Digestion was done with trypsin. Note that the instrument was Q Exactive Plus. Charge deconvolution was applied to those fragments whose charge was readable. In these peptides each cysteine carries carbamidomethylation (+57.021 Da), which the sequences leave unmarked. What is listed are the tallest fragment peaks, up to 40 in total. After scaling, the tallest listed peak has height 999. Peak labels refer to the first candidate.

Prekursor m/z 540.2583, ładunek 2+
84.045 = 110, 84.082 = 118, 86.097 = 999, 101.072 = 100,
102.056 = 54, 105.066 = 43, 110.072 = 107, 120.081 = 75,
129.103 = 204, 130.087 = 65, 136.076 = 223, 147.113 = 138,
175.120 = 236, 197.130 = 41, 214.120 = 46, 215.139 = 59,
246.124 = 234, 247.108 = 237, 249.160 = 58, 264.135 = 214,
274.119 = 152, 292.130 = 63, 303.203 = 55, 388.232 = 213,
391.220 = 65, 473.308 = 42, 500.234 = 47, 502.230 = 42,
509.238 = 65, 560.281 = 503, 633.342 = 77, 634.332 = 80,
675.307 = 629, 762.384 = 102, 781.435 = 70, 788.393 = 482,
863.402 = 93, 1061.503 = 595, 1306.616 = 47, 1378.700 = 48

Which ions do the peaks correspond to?
- 175.120: y1
- 388.232: y3
- 560.281: y5
- 675.307: y6
- 788.393: y7
- 292.130: b2
- 274.119: b2-H2O
- 502.230: b4-H2O
- 101.072: a1
- 264.135: a2
- 214.120: int(NV)
- 84.045: immonium Q-NH3
- 86.097: immonium L/I
- 136.076: immonium Y

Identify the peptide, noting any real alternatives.
QYLN[Deamidated]GDNVR
Estimated probability: 0.99

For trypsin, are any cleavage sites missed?
No, none.

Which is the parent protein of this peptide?
UDP-N-acetylmuramoylalanine--D-glutamate ligase (murD, A0A7H8U8Y2), residues 358 to 366.

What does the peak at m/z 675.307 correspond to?
m/z 675.307 is identified as y6, representing the last 6 residues (NGDNVR), charge 1+.

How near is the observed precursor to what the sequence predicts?
The theoretical m/z is 540.2594, which gives an error of -2.1 ppm.